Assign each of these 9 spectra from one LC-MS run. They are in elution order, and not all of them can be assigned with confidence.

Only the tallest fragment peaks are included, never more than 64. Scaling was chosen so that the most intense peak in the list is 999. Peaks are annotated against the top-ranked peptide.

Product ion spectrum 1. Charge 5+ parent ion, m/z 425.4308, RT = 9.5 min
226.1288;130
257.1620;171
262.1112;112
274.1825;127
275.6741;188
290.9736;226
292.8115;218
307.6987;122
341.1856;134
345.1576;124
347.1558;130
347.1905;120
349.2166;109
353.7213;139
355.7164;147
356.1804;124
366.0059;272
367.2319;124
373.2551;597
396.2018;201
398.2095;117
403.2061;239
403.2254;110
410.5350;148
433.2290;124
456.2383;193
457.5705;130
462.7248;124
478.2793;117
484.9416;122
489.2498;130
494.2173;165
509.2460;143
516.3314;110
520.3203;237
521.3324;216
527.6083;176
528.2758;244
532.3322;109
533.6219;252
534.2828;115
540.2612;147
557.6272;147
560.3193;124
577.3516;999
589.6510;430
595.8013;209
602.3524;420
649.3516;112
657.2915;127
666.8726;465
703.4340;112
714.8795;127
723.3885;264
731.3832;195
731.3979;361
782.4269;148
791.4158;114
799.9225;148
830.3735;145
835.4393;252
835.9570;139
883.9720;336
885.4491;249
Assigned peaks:
274.18	y2
373.26	y3
520.32	y4
577.35	y5
602.35	y11²⁺
666.87	y12²⁺
731.40	y13²⁺
799.92	y14²⁺
533.62	y14³⁺
835.44	y15²⁺
883.97	y16²⁺
589.65	y16³⁺
396.20	b7²⁺
257.16	y2-NH3
560.32	y5-NH3
791.42	y14-NH3²⁺
403.21	PPAH internal
Ranking:
1. MKPPAHEESRAPSKGFVVR, 99%
Mods: none
Share of listed intensity explained: 43%
Cleavages seen: 10 of 18

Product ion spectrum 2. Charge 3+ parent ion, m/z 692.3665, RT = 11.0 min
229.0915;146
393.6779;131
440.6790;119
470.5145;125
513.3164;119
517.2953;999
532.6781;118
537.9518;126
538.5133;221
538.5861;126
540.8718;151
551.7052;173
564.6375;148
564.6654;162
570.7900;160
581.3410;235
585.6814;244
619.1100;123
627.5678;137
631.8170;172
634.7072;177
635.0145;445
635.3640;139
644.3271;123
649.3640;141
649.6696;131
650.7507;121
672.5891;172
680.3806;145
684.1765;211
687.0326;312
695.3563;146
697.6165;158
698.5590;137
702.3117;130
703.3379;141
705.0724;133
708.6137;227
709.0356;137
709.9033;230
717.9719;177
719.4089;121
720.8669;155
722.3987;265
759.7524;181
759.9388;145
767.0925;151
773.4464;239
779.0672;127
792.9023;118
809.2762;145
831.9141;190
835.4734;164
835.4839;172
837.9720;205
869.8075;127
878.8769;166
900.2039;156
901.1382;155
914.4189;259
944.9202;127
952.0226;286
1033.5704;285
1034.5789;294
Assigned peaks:
635.36	y5
722.40	y6
835.47	y7
1033.57	y9
517.30	y9²⁺
581.34	y10²⁺
773.45	y13²⁺
393.68	b6²⁺
914.42	b7
720.87	b12²⁺
513.32	KQQK internal
1034.58	y9 13C
Ranking:
1. [Acetyl]-MNNQKQQKPTLSGQRFK, 90%
Mods: acetylation on the N-terminus
Share of listed intensity explained: 28%
Cleavages seen: 7 of 16

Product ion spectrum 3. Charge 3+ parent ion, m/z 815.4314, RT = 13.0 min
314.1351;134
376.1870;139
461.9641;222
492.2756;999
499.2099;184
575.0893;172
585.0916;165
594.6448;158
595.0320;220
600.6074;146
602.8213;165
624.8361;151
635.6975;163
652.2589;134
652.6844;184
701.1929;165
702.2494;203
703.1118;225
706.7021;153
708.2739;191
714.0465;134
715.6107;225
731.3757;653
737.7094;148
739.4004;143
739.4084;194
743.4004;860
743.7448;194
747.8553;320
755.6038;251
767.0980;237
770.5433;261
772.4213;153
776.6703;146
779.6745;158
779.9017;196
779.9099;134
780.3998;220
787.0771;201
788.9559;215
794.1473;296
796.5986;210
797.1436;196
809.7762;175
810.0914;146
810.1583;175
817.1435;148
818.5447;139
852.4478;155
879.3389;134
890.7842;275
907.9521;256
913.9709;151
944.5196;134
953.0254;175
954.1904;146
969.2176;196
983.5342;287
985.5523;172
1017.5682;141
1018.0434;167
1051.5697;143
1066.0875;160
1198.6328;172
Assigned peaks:
983.53	y10
492.28	y10²⁺
624.84	y13²⁺
739.41	y15²⁺
953.03	y19²⁺
1017.57	y20²⁺
1066.09	y21²⁺
743.40	y22³⁺
314.14	b3
731.38	b14²⁺
779.90	b15²⁺
772.42	y8-NH3
944.52	y19-NH3²⁺
780.40	b15²⁺ 13C
Ranking:
1. [Acetyl]-SSPPEGKLETKAGHPPAVKAGGMR, 90%
Mods: acetylation on the N-terminus
Share of listed intensity explained: 33%
Cleavages seen: 8 of 23

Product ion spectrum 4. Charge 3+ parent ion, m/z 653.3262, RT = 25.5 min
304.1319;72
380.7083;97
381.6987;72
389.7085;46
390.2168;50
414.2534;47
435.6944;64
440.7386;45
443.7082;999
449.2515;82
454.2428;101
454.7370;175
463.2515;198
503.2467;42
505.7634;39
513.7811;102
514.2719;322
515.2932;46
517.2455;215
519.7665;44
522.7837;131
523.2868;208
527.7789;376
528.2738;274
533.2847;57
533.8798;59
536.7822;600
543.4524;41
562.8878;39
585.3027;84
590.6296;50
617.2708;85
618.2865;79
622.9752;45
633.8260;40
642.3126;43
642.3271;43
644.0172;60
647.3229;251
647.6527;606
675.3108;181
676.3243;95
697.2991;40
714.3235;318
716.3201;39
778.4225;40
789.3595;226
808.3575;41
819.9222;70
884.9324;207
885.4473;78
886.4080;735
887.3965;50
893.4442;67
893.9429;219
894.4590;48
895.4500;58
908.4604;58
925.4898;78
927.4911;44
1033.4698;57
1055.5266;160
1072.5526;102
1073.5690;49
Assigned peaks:
304.13	y3
618.29	y6
675.31	y7
789.36	y8
886.41	y9
443.71	y9²⁺
1033.47	y10
517.25	y10²⁺
778.42	b7
389.71	b7²⁺
925.49	b8
463.25	b8²⁺
1072.55	b9
536.78	b9²⁺
585.30	b10²⁺
642.33	b11²⁺
893.44	b16²⁺
533.28	b5-NH3
380.71	b7-H2O²⁺
908.46	b8-NH3
454.24	b8-H2O²⁺
454.74	b8-NH3²⁺
1055.53	b9-NH3
527.78	b9-H2O²⁺
528.27	b9-NH3²⁺
633.83	b11-NH3²⁺
884.93	b16-NH3²⁺
647.32	prec-H2O³⁺
647.65	prec-NH3³⁺
Ranking:
1. QKVGHLDFFPNGGKEMPG, 90%
Mods: none
Share of listed intensity explained: 68%
Cleavages seen: 8 of 17

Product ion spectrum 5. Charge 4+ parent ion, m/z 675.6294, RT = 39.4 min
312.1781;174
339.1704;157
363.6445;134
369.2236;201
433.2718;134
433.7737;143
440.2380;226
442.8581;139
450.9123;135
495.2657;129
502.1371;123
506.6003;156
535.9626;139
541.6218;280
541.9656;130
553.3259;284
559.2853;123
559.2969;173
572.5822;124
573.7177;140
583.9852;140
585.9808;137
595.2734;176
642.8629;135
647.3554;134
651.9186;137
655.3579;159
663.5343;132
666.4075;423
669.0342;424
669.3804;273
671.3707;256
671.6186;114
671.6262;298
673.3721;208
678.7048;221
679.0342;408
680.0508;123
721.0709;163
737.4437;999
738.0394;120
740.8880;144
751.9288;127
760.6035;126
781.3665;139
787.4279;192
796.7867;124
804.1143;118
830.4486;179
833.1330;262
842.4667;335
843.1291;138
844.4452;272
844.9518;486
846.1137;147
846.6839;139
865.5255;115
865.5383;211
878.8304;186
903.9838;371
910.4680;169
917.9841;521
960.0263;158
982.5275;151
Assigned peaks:
312.18	y2
440.24	y3
553.33	y4
666.41	y5
737.44	y6
369.22	y6²⁺
865.54	y7
433.27	y7²⁺
787.43	b14²⁺
844.45	b15²⁺
917.98	b16²⁺
678.70	b18³⁺
796.79	b21³⁺
842.47	b22³⁺
671.37	prec-NH3⁴⁺
433.77	y7²⁺ 13C
671.62	prec-NH3⁴⁺ 13C
671.63	prec-NH3⁴⁺ 13C
679.03	b18³⁺ 13C
844.95	b15²⁺ 13C
Ranking:
1. NAFGRLSTSIRELQNFKALLQHR, 90%
Mods: none
Share of listed intensity explained: 45%
Cleavages seen: 9 of 22

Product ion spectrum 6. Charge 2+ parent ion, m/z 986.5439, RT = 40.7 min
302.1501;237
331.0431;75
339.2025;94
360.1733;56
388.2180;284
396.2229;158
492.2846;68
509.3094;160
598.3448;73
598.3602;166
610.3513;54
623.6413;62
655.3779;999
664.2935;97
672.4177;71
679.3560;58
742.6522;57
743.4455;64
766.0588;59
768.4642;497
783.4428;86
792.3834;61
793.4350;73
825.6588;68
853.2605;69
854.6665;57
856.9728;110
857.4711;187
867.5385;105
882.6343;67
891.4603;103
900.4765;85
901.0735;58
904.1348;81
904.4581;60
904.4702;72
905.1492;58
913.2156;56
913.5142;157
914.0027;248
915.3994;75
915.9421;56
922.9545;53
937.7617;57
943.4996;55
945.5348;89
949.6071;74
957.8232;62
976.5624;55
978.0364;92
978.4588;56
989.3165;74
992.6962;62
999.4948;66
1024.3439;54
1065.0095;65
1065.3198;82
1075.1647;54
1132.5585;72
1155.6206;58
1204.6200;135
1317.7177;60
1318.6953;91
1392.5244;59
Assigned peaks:
388.22	y3
598.36	y5
655.38	y6
768.46	y7
867.54	y8
783.44	y14²⁺
664.29	b6
792.38	b7
891.46	b8
1204.62	b11
1317.72	b12
856.97	b16²⁺
913.51	b17²⁺
679.36	b13-NH3²⁺
978.04	prec-NH3²⁺
339.20	PIQ internal
396.22	GPIQ internal
857.47	b16²⁺ 13C
Ranking:
1. VGSYQEKVDVVLGPIQLQ, 99%
Mods: none
Share of listed intensity explained: 50%
Cleavages seen: 11 of 17

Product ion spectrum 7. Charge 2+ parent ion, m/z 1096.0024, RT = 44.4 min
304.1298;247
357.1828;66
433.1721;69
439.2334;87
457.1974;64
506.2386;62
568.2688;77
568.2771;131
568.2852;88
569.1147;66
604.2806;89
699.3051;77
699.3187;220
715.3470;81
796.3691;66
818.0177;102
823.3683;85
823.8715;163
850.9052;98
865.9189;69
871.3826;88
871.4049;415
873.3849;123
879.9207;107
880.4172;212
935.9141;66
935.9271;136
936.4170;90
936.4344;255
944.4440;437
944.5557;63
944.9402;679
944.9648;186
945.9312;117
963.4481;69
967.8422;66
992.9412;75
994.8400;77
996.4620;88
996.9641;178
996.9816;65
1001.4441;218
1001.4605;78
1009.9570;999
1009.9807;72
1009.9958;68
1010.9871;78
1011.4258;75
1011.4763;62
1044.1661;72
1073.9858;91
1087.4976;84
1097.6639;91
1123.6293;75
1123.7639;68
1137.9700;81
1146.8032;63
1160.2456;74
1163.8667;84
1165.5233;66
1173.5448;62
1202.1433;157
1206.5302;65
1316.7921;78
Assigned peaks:
304.13	y3
433.17	y4
871.40	y9
1165.52	y11
604.28	b6
1173.54	b11
823.37	b16²⁺
879.92	b17²⁺
944.44	b18²⁺
1009.96	b19²⁺
1001.44	y10-NH3
935.93	b18-NH3²⁺
1087.50	prec-NH3²⁺
439.23	PNGGI internal
506.24	FFPN internal
568.28	PNGGIE internal
823.87	b16²⁺ 13C
880.42	b17²⁺ 13C
936.43	b18-NH3²⁺ 13C
944.94	b18²⁺ 13C
Ranking:
1. GMSQTVGHLDFFPNGGIEMPG, 90%
Mods: none
Share of listed intensity explained: 54%
Cleavages seen: 8 of 20

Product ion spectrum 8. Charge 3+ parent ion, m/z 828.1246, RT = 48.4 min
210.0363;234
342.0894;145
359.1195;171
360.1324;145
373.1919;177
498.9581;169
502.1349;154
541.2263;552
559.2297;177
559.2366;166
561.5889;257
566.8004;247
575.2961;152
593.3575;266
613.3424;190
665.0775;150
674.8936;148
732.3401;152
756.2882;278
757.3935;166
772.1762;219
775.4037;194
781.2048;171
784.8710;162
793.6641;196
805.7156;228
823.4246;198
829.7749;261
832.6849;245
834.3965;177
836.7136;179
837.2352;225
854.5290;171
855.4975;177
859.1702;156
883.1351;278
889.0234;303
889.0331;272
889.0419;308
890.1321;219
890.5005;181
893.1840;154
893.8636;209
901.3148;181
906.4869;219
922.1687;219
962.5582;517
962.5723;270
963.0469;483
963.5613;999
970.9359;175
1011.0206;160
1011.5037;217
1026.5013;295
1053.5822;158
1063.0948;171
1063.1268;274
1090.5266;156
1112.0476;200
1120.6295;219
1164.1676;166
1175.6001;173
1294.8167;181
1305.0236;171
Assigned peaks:
889.03	y15²⁺
962.56	y16²⁺
359.12	b3
559.24	b5
854.53	y7-NH3
342.09	b3-NH3
541.23	b5-H2O
Ranking:
1. DQDTVFALANYILFKGKWKKP, 60%

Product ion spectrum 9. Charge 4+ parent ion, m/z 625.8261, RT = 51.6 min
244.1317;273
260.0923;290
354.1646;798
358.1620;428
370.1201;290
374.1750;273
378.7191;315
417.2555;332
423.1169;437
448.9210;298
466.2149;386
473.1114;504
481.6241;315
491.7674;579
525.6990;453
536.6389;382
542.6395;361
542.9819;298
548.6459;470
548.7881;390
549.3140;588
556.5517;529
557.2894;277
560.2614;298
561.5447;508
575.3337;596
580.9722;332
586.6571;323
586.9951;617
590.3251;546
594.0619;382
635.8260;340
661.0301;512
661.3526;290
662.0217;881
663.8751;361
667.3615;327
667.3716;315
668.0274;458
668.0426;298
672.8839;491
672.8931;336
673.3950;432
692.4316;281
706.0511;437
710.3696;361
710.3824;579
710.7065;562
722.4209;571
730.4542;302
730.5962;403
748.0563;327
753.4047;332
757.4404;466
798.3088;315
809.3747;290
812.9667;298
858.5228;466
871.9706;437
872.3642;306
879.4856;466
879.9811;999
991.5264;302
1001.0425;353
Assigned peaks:
417.26	y3
730.45	y6
858.52	y7
481.62	y12³⁺
757.44	y13²⁺
879.49	y15²⁺
586.66	y15³⁺
667.36	y17³⁺
710.38	y18³⁺
753.40	y19³⁺
244.13	y2-NH3
663.88	y11-NH3²⁺
812.97	y14-H2O²⁺
991.53	y17-H2O²⁺
354.16	b3-H2O
358.16	ELD internal
587.00	y15³⁺ 13C
Ranking:
1. ELEEELDEAVERSLQSILRKN, 90%
Mods: none
Share of listed intensity explained: 26%
Cleavages seen: 9 of 20

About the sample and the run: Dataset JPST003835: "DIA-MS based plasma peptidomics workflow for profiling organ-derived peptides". The sample was prepared from Mus musculus. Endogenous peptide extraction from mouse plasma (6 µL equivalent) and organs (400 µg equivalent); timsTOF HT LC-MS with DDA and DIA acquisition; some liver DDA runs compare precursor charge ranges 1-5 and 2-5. Recorded for this sample: material: pancreas; extract: endogenous peptide extract. These are peptides measured without any protease digest. Spectra from timsTOF HT.